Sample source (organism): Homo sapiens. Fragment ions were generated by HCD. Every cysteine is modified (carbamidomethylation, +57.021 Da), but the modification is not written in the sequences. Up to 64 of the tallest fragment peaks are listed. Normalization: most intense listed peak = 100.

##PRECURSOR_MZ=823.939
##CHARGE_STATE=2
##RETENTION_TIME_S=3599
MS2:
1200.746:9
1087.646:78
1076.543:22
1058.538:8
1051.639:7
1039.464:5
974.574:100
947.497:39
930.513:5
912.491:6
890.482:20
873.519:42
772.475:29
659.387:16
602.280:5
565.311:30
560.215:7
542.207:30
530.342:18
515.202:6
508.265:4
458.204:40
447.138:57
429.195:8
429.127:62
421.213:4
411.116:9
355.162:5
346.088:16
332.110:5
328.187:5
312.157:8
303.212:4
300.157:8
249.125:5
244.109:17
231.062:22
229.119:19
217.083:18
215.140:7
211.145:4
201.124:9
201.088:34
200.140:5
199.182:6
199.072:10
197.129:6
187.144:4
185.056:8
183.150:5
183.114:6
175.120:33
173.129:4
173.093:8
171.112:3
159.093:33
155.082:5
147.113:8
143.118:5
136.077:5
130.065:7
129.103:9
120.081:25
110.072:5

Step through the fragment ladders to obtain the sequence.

For the precursor at m/z 823.939 in charge state 2+, the neutral mass is 1645.863 Da.

With water plus a proton (19.018) as the starting point, the y ladder from the C-terminus reads:
y1 175.120: +156.102 = R
y2 303.212: +128.092 = K
y4 530.342: +227.130 = a gap that may be A + R, or L/I + N, or Q + V (this step gives no order)
y5 659.387: +129.045 = E
y6 772.475: +113.088 = L/I
y7 873.519: +101.044 = T
y8 974.574: +101.055 = T
y9 1087.646: +113.072 = L/I
y10 1200.746: +113.100 = L/I
The gap from the last y ion to the whole peptide (MH+) is 446.12, which corresponds to a gap of unknown composition

b ions read from the N-terminal end; the starting point is a proton (1.007):
b2 231.062: +230.055 = perhaps D + D
b3 346.088: +115.026 = D
b4 447.138: +101.050 = T
b5 560.215: +113.077 = L/I

Result: [230.055]DTLLTTLE[227.130]KR, incomplete where a mass is shown. L = Leu or Ile.

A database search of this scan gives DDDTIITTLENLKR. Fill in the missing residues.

230.055 Da is DD, whose residues add up to 230.054.
227.130 Da is NL, whose residues add up to 227.127.
Calculated mass 1645.852 Da; observed 1645.863 Da.

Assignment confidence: secure, 99%
Peak labels: y1 at 175.120 | TI-CO internal at 187.144 | TI-H2O internal at 197.129 | DT-H2O internal at 199.072 | TI internal at 215.140 | DT internal at 217.083 | b2 at 231.062 | y2 at 303.212 | DDT internal at 332.110 | b3 at 346.088 | b4-H2O at 429.127 | b4 at 447.138 | y4 at 530.342 | b5-H2O at 542.207 | b5 at 560.215 | y5 at 659.387 | y6 at 772.475 | y7 at 873.519 | y8 at 974.574 | y9 at 1087.646 | y10 at 1200.746